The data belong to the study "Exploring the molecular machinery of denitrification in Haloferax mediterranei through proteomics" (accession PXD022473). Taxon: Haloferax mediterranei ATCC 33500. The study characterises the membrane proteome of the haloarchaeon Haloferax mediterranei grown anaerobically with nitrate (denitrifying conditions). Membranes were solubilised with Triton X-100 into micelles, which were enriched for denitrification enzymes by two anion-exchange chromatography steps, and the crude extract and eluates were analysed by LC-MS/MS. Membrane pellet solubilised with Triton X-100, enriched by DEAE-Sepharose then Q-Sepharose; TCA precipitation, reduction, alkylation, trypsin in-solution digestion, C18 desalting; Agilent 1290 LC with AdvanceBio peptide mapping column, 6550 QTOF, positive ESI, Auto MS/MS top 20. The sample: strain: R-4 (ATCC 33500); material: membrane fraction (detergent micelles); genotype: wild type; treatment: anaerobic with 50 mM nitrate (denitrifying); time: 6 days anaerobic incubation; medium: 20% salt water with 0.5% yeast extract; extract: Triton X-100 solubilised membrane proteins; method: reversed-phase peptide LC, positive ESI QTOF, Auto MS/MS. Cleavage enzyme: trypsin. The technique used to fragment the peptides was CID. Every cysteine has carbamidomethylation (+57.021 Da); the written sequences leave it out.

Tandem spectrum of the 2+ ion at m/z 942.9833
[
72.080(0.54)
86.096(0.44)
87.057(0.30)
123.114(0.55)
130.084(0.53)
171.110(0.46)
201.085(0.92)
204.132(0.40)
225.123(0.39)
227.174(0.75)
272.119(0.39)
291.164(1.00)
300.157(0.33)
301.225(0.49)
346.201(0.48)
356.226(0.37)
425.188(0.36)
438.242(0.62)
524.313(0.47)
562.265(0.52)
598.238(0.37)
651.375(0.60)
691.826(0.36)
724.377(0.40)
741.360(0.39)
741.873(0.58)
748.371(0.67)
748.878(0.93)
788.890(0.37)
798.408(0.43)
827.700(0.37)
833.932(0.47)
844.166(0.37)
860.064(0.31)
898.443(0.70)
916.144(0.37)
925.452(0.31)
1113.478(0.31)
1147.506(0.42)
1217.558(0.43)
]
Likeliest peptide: no peptide assigned
Measured neutral mass: 1883.952 Da